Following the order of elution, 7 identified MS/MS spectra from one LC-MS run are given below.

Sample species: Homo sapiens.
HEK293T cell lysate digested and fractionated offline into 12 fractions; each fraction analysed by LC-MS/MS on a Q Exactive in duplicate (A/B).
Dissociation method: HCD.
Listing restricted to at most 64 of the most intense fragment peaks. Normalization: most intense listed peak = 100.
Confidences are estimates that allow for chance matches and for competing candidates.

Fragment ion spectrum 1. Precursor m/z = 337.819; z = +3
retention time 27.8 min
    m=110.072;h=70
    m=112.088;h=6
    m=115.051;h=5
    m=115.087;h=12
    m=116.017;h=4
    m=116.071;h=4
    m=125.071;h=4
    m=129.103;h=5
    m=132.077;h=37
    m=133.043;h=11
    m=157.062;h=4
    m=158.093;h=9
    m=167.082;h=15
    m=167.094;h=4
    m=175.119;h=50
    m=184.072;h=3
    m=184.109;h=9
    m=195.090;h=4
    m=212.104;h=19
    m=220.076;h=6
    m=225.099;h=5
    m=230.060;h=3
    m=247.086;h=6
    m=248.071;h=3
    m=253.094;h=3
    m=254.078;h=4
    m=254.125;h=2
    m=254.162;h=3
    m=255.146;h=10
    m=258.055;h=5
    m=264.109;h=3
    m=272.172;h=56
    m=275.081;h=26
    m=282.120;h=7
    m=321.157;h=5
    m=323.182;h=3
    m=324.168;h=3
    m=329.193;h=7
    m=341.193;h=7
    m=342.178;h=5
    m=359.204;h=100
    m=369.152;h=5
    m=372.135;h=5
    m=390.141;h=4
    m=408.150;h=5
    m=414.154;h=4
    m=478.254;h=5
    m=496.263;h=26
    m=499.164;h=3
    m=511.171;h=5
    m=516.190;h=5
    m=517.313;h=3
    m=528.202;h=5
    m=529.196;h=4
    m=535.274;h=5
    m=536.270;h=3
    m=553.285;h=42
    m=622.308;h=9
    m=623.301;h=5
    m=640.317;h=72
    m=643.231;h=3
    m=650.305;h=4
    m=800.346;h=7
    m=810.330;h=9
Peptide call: PNC(cam)SGHSPR (firm, 99%)
Modified residues: carbamidomethylation on C3; Bond coverage: 7 of 8; From protein: Microprocessor complex subunit DGCR8 (DGCR8, Q8WYQ5); Measured neutral mass: 1010.435 Da; Residues whose order the peaks leave open: P1-N2
Peak assignments:
110.072 immonium H
112.088 immonium R-17
133.043 immonium C(cam)
158.093 y1-17
167.094 int GH-28
175.119 y1
184.109 a2
195.090 int GH
212.104 b2
220.076 int C(cam)S-28
225.099 int HS
230.060 int C(cam)S-18
247.086 int NC(cam)-28
248.071 int C(cam)S
254.162 y2-18
255.146 y2-17
264.109 int SGH-18
272.172 y2
275.081 int NC(cam)
282.120 int SGH
341.193 y3-18
342.178 y3-17
359.204 y3
369.152 int SGHS
372.135 b3
478.254 y4-18
496.263 y4
499.164 b5-17
516.190 b5
535.274 y5-18
553.285 y5
622.308 y6-18
640.317 y6
800.346 y7

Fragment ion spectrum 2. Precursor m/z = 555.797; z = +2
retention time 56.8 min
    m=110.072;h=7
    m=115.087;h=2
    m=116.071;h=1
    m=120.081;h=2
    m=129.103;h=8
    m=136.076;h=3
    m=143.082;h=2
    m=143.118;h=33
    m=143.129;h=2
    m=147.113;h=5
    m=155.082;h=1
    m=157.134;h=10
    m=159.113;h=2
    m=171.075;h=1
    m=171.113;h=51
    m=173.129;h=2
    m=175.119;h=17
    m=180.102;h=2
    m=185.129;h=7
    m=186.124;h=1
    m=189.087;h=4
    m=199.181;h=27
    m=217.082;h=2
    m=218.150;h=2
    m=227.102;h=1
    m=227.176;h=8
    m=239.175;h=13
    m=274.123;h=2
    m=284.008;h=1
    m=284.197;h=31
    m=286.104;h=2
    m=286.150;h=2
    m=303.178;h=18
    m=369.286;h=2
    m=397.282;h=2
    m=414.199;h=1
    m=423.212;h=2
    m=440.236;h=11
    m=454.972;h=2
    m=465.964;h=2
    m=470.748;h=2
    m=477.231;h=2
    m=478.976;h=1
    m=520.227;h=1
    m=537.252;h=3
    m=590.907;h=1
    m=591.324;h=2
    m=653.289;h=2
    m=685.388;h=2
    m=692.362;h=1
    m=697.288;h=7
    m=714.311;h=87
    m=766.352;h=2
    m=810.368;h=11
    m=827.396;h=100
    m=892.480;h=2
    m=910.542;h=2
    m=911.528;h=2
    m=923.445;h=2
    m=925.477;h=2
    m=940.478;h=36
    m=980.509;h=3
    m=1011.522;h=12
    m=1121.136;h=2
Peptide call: VAILC(cam)NHQR (firm, 99%)
Modified residues: carbamidomethylation on C5; Bond coverage: 7 of 8; Measured neutral mass: 1109.579 Da; Residues whose order the peaks leave open: C5-N6
Peak assignments:
110.072 immonium H
143.118 a2
157.134 int AI-28
171.113 b2
175.119 y1
185.129 int AI
199.181 int IL-28
227.176 int IL
274.123 int LC(cam)
284.197 b3
286.150 y2-17
303.178 y2
369.286 a4
397.282 b4
414.199 y6^2+
423.212 y3-17
440.236 y3
470.748 y7^2+
537.252 y4-17
697.288 y5-17
714.311 y5
810.368 y6-17
827.396 y6
923.445 y7-17
940.478 y7
1011.522 y8

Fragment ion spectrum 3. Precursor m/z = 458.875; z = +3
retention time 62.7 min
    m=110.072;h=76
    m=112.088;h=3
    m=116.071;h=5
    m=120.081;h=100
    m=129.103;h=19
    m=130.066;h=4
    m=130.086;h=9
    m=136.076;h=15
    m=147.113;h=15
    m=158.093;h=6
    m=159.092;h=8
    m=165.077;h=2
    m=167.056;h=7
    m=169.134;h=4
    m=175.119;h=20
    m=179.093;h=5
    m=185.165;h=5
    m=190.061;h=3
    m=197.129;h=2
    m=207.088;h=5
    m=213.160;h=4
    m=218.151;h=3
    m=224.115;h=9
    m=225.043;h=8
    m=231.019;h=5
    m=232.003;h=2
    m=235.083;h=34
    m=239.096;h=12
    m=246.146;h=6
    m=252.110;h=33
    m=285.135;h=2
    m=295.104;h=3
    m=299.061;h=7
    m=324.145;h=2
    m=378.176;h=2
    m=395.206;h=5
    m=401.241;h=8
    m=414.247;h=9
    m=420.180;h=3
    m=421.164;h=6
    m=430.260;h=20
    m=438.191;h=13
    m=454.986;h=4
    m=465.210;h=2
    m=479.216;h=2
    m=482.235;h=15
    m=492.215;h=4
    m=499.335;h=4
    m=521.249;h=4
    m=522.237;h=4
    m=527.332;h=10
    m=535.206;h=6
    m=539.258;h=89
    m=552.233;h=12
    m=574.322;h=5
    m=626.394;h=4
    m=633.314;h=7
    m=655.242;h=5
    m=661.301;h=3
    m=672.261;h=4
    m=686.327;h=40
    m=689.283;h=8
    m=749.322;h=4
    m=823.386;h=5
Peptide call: NHWNHFGSGYR (firm, 99%)
Modified residues: none; Bond coverage: 8 of 10; From protein: Ketosamine-3-kinase (FN3KRP, Q9HA64); Measured neutral mass: 1373.603 Da; Residues whose order the peaks leave open: N1-H2, G9-Y10
Peak assignments:
110.072 immonium H
112.088 immonium R-17
120.081 immonium F
136.076 immonium Y
158.093 y1-17
159.092 immonium W
175.119 y1
224.115 a2
235.083 b2-17
252.110 b2
285.135 int HF
324.145 int HW
378.176 y3-17
395.206 y3
420.180 b3-18
421.164 b3-17
438.191 b3
465.210 y4-17
482.235 y4
521.249 y5-18
522.237 y5-17
535.206 b4-17
539.258 y5
552.233 b4
672.261 b5-17
686.327 y6
823.386 y7

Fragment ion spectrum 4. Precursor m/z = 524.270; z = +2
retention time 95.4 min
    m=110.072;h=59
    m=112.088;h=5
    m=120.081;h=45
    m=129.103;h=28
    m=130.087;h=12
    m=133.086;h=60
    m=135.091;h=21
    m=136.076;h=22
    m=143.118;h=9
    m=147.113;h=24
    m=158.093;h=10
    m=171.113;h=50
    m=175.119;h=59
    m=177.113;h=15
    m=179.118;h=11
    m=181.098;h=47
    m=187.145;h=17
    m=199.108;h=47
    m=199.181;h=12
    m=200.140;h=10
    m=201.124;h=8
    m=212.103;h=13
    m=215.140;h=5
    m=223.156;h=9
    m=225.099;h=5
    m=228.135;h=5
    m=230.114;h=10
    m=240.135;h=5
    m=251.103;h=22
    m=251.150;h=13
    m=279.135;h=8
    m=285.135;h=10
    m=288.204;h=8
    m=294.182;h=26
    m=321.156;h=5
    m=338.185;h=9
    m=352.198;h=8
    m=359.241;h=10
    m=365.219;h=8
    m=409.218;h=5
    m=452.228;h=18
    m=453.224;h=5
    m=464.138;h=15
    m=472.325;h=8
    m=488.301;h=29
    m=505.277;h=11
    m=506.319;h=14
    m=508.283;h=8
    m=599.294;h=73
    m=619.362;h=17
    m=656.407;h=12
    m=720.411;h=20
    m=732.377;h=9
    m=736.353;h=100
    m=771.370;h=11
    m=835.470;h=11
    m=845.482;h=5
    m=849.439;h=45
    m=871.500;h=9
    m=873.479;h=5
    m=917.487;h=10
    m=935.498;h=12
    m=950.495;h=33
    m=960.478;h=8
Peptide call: PTIHFNYR (good, 90%)
Modified residues: none; Bond coverage: 7 of 7; From protein: Oxygen-dependent coproporphyrinogen-III oxidase, mitochondrial (CPOX, P36551); Measured neutral mass: 1046.525 Da; Residues whose order the peaks leave open: none
Peak assignments:
110.072 immonium H
112.088 immonium R-17
120.081 immonium F
136.076 immonium Y
158.093 y1-17
171.113 a2
175.119 y1
181.098 b2-18
187.145 int TI-28
199.108 b2
215.140 int TI
223.156 int IH-28
251.150 int IH
285.135 int HF
294.182 b3-18
321.156 y2-17
338.185 y2
352.198 int TIH
452.228 y3
599.294 y4
736.353 y5
849.439 y6
950.495 y7

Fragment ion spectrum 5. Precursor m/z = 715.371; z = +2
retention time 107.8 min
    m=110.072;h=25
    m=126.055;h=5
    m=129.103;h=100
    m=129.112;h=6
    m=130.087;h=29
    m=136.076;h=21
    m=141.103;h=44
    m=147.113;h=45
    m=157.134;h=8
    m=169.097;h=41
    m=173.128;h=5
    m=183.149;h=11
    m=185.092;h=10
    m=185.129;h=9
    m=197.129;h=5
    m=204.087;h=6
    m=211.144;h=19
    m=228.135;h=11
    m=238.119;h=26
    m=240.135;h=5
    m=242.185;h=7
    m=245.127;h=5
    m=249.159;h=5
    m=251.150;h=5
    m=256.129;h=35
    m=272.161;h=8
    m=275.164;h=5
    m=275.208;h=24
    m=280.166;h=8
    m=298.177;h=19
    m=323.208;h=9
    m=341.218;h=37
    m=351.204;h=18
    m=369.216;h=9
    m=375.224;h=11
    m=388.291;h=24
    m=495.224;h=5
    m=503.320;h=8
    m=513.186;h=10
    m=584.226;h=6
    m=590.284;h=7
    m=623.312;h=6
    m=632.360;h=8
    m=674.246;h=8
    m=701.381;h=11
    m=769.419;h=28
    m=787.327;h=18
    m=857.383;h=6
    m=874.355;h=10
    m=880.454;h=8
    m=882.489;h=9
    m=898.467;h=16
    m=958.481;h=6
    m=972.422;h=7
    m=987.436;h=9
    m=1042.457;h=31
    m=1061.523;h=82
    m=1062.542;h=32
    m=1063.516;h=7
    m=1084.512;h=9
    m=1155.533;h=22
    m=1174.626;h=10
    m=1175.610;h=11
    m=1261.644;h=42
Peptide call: APSIYEHEDIKK (firm, 99%)
Modified residues: none; Bond coverage: 10 of 11; From protein: DNA replication licensing factor MCM4 (MCM4, P33991); Measured neutral mass: 1428.727 Da; Residues whose order the peaks leave open: A1-P2
Peak assignments:
110.072 immonium H
129.103 y1-18
130.087 y1-17
136.076 immonium Y
141.103 a2
147.113 y1
169.097 b2
185.092 int PS
228.135 a3
238.119 b3-18
242.185 int IK
256.129 b3
275.208 y2
280.166 int PSI-18
298.177 int PSI
341.218 a4
351.204 b4-18
369.216 b4
388.291 y3
495.224 int HEDI
503.320 y4
590.284 int PSIYE
632.360 y5
769.419 y6
880.454 y7-18
898.467 y7
1042.457 b9
1061.523 y8
1155.533 b10
1174.626 y9
1261.644 y10

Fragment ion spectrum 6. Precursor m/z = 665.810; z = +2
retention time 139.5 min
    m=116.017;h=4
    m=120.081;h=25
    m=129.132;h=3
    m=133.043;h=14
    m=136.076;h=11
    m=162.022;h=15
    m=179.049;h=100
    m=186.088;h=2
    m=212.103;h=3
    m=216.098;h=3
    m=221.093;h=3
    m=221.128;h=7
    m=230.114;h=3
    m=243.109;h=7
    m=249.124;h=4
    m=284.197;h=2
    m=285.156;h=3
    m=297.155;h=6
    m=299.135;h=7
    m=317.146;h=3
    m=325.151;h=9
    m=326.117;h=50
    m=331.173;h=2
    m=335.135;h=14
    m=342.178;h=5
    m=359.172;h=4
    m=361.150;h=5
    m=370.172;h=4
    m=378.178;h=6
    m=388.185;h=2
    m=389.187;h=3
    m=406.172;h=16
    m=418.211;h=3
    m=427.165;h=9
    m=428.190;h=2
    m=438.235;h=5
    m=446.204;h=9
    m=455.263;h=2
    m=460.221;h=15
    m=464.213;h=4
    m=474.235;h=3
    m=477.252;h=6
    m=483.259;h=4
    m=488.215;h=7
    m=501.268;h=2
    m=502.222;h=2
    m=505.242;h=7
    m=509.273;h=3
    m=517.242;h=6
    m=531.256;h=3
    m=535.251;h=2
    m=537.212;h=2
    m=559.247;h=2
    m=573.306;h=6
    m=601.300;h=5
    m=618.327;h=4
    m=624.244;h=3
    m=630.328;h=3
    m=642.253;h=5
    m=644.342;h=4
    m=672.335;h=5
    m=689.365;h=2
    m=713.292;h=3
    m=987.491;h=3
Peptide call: YGNAVLASGATFC(cam) (firm, 99%)
Modified residues: carbamidomethylation on C13; Bond coverage: 9 of 12; From protein: Cytochrome c oxidase subunit 7B, mitochondrial (COX7B, P24311); Measured neutral mass: 1329.605 Da; Residues whose order the peaks leave open: Y1-G2, S8-A10
Peak assignments:
120.081 immonium F
133.043 immonium C(cam)
136.076 immonium Y
179.049 y1
186.088 int NA
212.103 int GAT-18
216.098 int ASG
221.093 b2
221.128 int TF-28
230.114 int GAT
243.109 int GNA
249.124 int TF
284.197 int AVL
285.156 int NAV
317.146 int SGAT
326.117 y2
335.135 b3
342.178 int GNAV
378.178 a4
406.172 b4
427.165 y3
488.215 b5-17
505.242 b5
537.212 y5-18
601.300 b6-17
618.327 b6
624.244 y6-18
642.253 y6
672.335 b7-17
689.365 b7
713.292 y7
987.491 b11-18

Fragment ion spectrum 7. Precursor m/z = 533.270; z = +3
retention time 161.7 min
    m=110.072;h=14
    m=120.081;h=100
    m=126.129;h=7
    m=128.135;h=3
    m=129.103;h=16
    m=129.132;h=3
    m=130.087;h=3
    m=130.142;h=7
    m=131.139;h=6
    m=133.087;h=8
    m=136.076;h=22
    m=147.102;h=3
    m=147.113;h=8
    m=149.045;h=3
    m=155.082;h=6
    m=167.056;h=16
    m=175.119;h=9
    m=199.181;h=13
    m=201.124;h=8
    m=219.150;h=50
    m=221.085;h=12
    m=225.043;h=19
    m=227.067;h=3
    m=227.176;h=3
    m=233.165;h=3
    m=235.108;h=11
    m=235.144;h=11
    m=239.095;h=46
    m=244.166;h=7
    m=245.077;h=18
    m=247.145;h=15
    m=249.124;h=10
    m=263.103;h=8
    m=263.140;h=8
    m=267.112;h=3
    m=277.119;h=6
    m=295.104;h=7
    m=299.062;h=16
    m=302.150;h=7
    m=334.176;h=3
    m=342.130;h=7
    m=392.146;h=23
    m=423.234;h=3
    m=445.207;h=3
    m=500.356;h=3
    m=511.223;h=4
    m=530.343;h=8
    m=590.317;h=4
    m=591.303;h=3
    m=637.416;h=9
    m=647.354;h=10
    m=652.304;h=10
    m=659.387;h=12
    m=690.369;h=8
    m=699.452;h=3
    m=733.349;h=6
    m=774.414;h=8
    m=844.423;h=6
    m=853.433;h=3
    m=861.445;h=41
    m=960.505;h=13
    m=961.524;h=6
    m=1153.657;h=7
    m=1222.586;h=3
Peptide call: VFEDFVSDELRNK (firm, 99%)
Modified residues: none; Bond coverage: 7 of 12; From protein: Inactive C-alpha-formylglycine-generating enzyme 2 (SUMF2, Q8NBJ7); Measured neutral mass: 1596.788 Da; Residues whose order the peaks leave open: V1-F2, E3-F5, L10-N12
Peak assignments:
120.081 immonium F
129.103 y1-18
130.087 y1-17
147.113 y1
219.150 a2
247.145 b2
334.176 int FVS
392.146 int FED
530.343 y4
659.387 y5
774.414 y6
844.423 y7-17
861.445 y7
960.505 y8